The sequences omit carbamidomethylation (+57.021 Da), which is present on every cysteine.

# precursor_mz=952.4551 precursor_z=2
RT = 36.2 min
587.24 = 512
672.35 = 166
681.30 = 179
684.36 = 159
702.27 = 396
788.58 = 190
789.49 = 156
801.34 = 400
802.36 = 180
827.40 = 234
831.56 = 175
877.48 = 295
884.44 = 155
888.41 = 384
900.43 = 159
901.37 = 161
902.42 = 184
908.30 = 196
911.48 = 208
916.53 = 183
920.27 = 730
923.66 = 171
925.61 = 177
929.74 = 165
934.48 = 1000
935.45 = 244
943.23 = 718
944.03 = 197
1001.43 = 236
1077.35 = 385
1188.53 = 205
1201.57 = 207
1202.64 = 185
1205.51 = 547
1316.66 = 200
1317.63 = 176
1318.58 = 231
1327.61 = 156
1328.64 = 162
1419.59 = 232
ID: ELIETIQEM[+15.9949]ENSTTLH [99%]
Mods: oxidation on M9 | Elemental formula: C79H130N20O32S | Precursor error: +4.0 ppm | Cleavages seen: 8 of 15 | Measured neutral mass: 1902.896 Da
Annotation:
587.24 = 512 (?)
672.35 = 166 (y6)
681.30 = 179 (b6-H2O)
684.36 = 159 (?)
702.27 = 396 (?)
788.58 = 190 (?)
789.49 = 156 (?)
801.34 = 400 (y7)
802.36 = 180 (y7+i)
827.40 = 234 (b7)
831.56 = 175 (y14²⁺)
877.48 = 295 (?)
884.44 = 155 (?)
888.41 = 384 (y15²⁺)
900.43 = 159 (?)
901.37 = 161 (?)
902.42 = 184 (?)
908.30 = 196 (?)
911.48 = 208 (?)
916.53 = 183 (?)
920.27 = 730 (?)
923.66 = 171 (?)
925.61 = 177 (?)
929.74 = 165 (?)
934.48 = 1000 (?)
935.45 = 244 (?)
943.23 = 718 (precursor-H2O²⁺)
944.03 = 197 (?)
1001.43 = 236 (?)
1077.35 = 385 (y9)
1188.53 = 205 (?)
1201.57 = 207 (?)
1202.64 = 185 (?)
1205.51 = 547 (y10)
1316.66 = 200 (?)
1317.63 = 176 (?)
1318.58 = 231 (y11)
1327.61 = 156 (?)
1328.64 = 162 (b11-H2O)
1419.59 = 232 (y12)

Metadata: Experimental condition: run type: standard; material: synthetic tryptic peptide pool. Acquired on Orbitrap Fusion ETD with CID. Fragment tolerance: 0.5 m/z. The peptides are synthetic standards.